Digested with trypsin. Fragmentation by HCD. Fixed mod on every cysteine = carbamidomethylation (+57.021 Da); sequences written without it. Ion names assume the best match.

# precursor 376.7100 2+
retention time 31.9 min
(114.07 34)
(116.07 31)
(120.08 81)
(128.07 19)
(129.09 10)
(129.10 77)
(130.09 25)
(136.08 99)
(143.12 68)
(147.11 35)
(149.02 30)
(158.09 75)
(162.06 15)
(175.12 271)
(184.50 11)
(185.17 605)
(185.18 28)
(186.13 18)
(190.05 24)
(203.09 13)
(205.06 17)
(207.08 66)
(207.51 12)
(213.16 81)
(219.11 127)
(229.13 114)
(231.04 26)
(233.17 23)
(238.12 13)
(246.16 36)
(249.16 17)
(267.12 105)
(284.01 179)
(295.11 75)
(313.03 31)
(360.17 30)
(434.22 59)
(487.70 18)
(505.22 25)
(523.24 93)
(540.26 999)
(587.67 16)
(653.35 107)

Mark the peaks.
y1 +R = 175.12, y2 +A = 246.16, y4 +YM = 540.26, y5 +I = 653.35, b2 +VI = 213.16, y1-NH3 = 158.09, y2-NH3 = 229.13, y3-NH3 = 360.17, y4-NH3 = 523.24, a2 = 185.17, internal MA = 203.09, internal YM-CO = 267.12, internal YM = 295.11, imm(Y) = 136.08

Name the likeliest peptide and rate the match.
VIYMAR, fairly confident

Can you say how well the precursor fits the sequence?
Theoretical m/z = 376.7098, thus error = +0.5 ppm.

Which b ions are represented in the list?
b2.

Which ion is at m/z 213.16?
At m/z 213.16 the ion is b2, which denotes the first 2 residues (VI), charge 1+.